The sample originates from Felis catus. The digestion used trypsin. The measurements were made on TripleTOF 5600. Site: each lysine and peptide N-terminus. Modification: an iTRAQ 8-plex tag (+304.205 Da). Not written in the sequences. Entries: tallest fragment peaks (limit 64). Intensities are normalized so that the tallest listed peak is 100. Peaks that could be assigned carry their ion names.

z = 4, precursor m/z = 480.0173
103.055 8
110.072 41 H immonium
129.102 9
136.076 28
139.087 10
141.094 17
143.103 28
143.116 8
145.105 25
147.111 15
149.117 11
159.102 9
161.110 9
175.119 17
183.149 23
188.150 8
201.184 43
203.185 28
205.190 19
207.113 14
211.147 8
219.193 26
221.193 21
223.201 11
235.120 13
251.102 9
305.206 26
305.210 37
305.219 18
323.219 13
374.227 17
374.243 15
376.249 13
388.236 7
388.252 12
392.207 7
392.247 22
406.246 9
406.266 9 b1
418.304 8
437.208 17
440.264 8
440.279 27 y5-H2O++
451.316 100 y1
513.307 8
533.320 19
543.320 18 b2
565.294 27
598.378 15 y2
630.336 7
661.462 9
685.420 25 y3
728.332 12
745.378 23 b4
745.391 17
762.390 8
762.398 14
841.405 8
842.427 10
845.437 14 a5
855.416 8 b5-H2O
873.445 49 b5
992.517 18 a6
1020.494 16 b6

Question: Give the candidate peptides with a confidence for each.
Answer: THSDQFLVSFK, 0.90

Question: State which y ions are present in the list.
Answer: y1, y2 and y3.

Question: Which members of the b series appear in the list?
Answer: b1, b2, b4, b5 and b6.